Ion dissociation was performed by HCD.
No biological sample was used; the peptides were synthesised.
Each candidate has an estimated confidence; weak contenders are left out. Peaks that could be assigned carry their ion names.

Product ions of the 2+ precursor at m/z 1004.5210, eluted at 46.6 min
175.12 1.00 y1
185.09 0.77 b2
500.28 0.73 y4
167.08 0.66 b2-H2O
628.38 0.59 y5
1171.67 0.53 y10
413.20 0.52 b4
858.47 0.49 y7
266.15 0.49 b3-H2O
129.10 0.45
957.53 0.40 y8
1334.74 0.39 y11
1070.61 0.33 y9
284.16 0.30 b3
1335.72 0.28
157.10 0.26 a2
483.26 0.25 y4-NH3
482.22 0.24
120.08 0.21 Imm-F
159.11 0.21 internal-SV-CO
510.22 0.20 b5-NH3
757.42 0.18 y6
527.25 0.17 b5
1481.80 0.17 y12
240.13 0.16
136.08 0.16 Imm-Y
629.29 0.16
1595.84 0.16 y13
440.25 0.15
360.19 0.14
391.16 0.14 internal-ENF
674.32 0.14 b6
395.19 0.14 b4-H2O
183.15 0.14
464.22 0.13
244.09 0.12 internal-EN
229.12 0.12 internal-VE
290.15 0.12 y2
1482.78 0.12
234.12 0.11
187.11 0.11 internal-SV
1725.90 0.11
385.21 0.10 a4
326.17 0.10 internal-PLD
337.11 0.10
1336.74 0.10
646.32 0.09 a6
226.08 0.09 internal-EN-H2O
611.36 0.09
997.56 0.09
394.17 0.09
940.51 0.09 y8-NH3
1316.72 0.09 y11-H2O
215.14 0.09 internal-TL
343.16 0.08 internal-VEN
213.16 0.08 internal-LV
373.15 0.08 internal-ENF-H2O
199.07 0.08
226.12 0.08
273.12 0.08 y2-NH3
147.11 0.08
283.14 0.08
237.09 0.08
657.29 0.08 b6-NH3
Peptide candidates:
* PSVENFYTLVTEKPLDR (99%)
Modifications: none
Elemental formula: C91H142N22O29
Theoretical neutral mass: 2007.0313 Da
Share of listed intensity explained: 79%
Residues whose order the peaks leave open: P1-S2, P14-L15